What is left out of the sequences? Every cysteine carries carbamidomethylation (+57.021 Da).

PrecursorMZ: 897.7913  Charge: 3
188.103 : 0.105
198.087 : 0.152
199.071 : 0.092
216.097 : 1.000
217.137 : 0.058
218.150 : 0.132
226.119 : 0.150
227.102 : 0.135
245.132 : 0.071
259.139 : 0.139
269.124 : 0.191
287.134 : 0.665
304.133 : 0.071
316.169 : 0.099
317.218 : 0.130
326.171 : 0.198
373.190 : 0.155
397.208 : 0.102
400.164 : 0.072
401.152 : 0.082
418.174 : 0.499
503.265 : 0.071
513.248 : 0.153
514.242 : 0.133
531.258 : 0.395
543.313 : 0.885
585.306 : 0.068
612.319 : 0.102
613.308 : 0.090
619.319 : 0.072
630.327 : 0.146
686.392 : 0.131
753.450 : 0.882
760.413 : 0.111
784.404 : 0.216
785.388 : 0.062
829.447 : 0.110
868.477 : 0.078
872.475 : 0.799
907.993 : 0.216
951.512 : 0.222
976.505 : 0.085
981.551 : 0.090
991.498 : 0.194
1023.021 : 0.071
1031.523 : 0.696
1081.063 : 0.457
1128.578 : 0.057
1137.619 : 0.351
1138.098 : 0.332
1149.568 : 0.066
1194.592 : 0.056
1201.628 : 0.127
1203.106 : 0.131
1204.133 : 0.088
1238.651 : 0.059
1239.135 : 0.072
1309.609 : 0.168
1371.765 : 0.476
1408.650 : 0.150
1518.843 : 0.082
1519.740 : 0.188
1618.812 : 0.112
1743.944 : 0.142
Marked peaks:
218.15	y2+
317.22	y3+
543.31	y5+
753.45	y7+
868.48	y8+
981.55	y9+
1371.77	y13+
686.39	y13++
1518.84	y14+
1743.94	y16+
872.48	y16++
907.99	y17++
951.51	y18++
1031.52	y19++
1081.06	y20++
1203.11	y22++
1238.65	y23++
216.10	b2+
287.13	b3+
418.17	b4+
531.26	b5+
630.33	b6+
1023.02	y19-NH3++
1194.59	y22-NH3++
198.09	b2-H2O+
199.07	b2-NH3+
269.12	b3-H2O+
400.16	b4-H2O+
401.15	b4-NH3+
513.25	b5-H2O+
612.32	b6-H2O+
613.31	b6-NH3+
188.10	a2+
259.14	a3+
503.27	a5+
217.14	internal-ML-CO
226.12	internal-PQ
227.10	internal-PE
245.13	internal-ML
304.13	internal-TAM
316.17	internal-AML
326.17	internal-IDP
373.19	internal-LVC
397.21	internal-PEVA
619.32	internal-PHGVID
Sequence: NTAMLVCSAPQFPHGVIDPIPEVAK (confidence 0.99)
PTMs: only the fixed ones; Molecular formula: C120H191N31O35S2; Mass error: -1.5 ppm; Source protein: Sphingosine-1-phosphate lyase 1 (Sgpl1, A0A9J7F126); Location: 347-371; Organism: Cricetulus griseus

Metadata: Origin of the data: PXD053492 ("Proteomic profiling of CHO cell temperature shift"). The material is from Cricetulus griseus. Sample conditions: strain: CHO-K1 (monoclonal antibody producing); material: cells; medium: SFM-II; treatment: 37 °C (no shift). Enzymatic digestion was performed using trypsin. Instrument = Orbitrap Eclipse; fragmentation = HCD.